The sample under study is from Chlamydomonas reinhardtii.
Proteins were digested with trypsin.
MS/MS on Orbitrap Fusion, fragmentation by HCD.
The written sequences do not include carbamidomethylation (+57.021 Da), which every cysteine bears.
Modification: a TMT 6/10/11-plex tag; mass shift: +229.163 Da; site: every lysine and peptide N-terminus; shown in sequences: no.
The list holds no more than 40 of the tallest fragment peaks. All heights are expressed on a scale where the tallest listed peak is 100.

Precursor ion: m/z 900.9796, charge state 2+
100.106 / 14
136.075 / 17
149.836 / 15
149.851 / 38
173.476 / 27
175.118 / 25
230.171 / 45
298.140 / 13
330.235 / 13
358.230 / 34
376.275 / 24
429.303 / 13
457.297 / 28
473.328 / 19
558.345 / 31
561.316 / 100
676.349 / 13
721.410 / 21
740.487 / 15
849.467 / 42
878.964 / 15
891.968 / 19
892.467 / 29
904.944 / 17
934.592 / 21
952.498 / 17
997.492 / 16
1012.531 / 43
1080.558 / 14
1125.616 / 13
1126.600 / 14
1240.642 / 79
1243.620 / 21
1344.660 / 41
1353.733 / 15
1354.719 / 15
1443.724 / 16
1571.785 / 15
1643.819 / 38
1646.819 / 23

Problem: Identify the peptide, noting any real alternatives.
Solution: GAVTYQYIDLWSR
Assignment confidence: very high

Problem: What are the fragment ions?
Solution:
| m/z | ion |
|---|---|
| 175.118 | y1 +R |
| 561.316 | y4 +LWS |
| 676.349 | y5 +D |
| 952.498 | y7 +YI |
| 1080.558 | y8 +Q |
| 1243.620 | y9 +Y |
| 1344.660 | y10 +T |
| 1443.724 | y11 +V |
| 358.230 | b2 +GA |
| 457.297 | b3 +V |
| 558.345 | b4 +T |
| 721.410 | b5 +Y |
| 849.467 | b6 +Q |
| 1012.531 | b7 +Y |
| 1125.616 | b8 +I |
| 1240.642 | b9 +D |
| 1353.733 | b10 +L |
| 330.235 | a2 |
| 429.303 | a3 |
| 891.968 | p-H2O^2 |
| 892.467 | p-NH3^2 |
| 136.075 | imm Y |
| 230.171 | cleaved tag |

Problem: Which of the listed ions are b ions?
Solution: b2, b3, b4, b5, b6, b7, b8, b9 and b10.

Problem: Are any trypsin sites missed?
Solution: Missed cleavages: none.